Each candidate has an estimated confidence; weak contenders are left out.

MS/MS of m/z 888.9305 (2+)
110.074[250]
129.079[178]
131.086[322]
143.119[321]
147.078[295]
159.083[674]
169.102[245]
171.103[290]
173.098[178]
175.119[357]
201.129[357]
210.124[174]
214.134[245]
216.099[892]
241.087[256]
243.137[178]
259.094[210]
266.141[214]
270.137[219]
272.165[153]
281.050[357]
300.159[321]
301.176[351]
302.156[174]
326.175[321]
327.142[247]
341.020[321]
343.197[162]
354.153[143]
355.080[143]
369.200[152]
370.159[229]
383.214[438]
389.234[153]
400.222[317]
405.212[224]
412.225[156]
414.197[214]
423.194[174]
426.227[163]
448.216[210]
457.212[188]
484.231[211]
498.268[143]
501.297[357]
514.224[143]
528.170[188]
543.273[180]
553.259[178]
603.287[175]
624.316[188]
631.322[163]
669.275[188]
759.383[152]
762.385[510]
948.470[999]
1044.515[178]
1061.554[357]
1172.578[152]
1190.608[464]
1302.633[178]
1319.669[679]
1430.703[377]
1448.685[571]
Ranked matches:
1. SAGIEEELWNFTGPAR (prob. 0.90)
Modifications: none
Error: -0.8 ppm
Share of listed intensity explained: 26%
Backbone bonds with an ion: 7 of 15
Protein's organism: Corynebacterium glutamicum
Neutral mass: 1775.846 Da
Residues the ladder does not order: S1-G3, N10-A15
Fragment matches: 175.119 (y1), 216.099 (b3), 631.322 (y6-17), 762.385 (y7), 948.470 (y8), 1044.515 (y9-17), 1061.554 (y9), 1172.578 (y10-18), 1190.608 (y10), 1448.685 (y12)

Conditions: The sample under study is from Corynebacterium glutamicum ATCC 13032. Experimental condition: strain: ATCC 13032; genotype: wild type; material: cells; medium: glucose minimal medium; time: late exponential phase; treatment: regular iron; dose: 36 µM iron. The proteins were cleaved with trypsin. Note that the instrument was TripleTOF 6600.